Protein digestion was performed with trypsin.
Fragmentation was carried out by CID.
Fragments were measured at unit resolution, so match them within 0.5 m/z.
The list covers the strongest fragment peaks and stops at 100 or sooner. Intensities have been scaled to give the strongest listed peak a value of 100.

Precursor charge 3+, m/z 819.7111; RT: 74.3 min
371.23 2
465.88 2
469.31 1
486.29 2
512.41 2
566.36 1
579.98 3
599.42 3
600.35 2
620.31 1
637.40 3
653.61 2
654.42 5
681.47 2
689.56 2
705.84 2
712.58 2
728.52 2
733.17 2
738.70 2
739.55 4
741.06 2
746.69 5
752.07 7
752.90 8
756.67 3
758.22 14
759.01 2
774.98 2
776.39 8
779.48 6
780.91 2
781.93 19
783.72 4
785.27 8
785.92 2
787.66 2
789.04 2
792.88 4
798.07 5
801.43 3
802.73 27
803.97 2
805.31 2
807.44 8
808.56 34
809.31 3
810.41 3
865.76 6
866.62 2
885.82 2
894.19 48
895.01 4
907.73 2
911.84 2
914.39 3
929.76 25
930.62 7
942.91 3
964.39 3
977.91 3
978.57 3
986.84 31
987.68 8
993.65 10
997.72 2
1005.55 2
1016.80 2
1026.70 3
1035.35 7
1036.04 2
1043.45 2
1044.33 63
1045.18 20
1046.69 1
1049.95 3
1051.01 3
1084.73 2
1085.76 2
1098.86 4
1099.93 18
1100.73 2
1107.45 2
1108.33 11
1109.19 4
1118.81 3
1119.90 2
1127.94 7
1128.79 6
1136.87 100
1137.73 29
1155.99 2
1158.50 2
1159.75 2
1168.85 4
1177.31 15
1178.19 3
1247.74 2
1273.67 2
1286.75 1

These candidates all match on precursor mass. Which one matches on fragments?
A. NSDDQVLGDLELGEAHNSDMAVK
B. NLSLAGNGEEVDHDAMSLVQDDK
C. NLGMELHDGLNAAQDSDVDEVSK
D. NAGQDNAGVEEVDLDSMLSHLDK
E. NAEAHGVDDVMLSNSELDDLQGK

Choice D, NAGQDNAGVEEVDLDSMLSHLDK.

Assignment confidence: firm
Marked peaks: 512.41 = y4, 599.42 = y5, 637.40 = y11++, 894.19 = y16++, 986.84 = y18++, 1044.33 = y19++, 1108.33 = y20++, 1136.87 = y21++, 758.22 = y21+++, 781.93 = y22+++, 929.76 = y17++ or b18++